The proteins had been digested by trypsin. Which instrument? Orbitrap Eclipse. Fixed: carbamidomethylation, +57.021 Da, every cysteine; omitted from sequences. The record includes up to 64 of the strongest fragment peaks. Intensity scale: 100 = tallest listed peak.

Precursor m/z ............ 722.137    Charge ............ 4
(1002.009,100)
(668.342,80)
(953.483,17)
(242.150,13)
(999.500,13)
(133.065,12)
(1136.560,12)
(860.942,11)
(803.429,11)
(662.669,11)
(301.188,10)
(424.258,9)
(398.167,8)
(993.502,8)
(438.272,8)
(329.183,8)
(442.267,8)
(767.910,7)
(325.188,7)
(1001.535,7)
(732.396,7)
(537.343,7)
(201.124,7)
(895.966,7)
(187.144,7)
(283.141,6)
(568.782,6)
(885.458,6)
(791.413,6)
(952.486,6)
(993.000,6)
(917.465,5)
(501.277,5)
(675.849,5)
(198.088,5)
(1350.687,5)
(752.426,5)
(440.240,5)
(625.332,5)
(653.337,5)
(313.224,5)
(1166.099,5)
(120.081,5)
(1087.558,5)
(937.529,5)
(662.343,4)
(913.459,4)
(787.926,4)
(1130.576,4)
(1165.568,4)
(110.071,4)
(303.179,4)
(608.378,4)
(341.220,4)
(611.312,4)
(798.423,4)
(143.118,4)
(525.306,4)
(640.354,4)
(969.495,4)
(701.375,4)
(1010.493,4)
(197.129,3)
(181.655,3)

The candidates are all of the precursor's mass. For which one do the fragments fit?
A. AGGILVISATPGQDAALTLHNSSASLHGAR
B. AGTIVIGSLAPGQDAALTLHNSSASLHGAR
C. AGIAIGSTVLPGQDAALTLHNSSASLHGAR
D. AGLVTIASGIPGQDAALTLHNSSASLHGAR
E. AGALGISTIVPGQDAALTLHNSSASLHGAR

D, i.e. AGLVTIASGIPGQDAALTLHNSSASLHGAR.

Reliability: confident, 99%
Peak identities:
  110.071 H immonium
  201.124 internal VT
  242.150 b3
  283.141 internal PGQ
  303.179 y3
  313.224 a4
  325.188 internal GIPG
  329.183 internal IASG
  341.220 b4
  398.167 internal PGQD
  424.258 b5-H2O
  440.240 y4
  442.267 b5
  537.343 b6-H2O
  568.782 y11++
  608.378 b7-H2O
  640.354 y6
  668.342 y20+++
  675.849 y13++
  732.396 y14++
  752.426 b9-H2O
  767.910 y15++
  798.423 y8
  803.429 y16++
  860.942 y17++
  885.458 y9
  953.483 y19++
  993.000 y20-H2O++
  993.502 y20-NH3++
  999.500 y10
  1002.009 y20++
  1130.576 y23++
  1136.560 y11
  1166.099 y24++
  1350.687 y13